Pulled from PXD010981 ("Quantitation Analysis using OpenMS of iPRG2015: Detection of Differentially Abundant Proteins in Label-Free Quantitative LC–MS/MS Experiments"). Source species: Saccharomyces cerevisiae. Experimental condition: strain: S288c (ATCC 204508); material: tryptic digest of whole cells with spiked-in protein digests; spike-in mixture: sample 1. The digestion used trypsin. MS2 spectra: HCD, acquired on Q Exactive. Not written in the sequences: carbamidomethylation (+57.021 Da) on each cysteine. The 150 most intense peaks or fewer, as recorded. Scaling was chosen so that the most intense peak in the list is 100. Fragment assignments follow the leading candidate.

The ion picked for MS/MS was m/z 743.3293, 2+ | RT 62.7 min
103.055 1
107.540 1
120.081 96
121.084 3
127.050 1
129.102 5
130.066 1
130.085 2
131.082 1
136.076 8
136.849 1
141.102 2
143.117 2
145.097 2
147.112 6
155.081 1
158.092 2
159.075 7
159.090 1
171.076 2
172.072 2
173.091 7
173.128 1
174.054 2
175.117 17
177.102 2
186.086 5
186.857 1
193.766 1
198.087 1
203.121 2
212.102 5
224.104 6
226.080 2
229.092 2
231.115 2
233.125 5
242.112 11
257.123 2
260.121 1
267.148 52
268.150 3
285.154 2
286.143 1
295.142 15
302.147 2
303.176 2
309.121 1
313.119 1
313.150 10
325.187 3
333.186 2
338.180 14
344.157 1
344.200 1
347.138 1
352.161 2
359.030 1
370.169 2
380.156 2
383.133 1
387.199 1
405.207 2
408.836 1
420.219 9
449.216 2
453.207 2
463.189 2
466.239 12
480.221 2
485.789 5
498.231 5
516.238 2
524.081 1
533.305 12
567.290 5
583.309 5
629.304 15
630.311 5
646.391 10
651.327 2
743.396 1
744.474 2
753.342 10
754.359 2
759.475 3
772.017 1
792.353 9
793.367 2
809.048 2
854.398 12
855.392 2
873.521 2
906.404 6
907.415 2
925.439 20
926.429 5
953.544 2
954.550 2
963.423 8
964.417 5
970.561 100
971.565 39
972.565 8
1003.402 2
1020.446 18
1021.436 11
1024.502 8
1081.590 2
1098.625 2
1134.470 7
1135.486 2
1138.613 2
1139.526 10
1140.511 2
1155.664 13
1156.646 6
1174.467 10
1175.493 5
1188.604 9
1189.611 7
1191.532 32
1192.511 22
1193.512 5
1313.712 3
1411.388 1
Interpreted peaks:
120.08 → immonium F
121.08 → immonium F 13C
136.08 → immonium Y
158.09 → y1-NH3
172.07 → int GN
175.12 → y1
229.09 → int GNG
267.15 → a2
268.15 → a2 13C
295.14 → b2
338.18 → y2
352.16 → b3
449.22 → y3-NH3
466.24 → y3
629.30 → y4
630.31 → y4 13C
792.35 → y5
906.40 → y6
907.42 → y6 13C
963.42 → y7
1003.40 → b9-NH3
1020.45 → y8
1174.47 → y10-NH3
Proposed peptide: FFGNGGNYYQYR
Confidence in the match: 0.99
Other candidates: -
Theoretical neutral mass: 1484.6473 Da | Share of listed intensity explained: 35% | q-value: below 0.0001 | Protein: mRNA-binding protein PUF3 (PUF3, Q07807) | Residues: 100-111 | Species: Saccharomyces cerevisiae | Precursor neutral mass: 1484.644 Da | Residues whose order the peaks leave open: none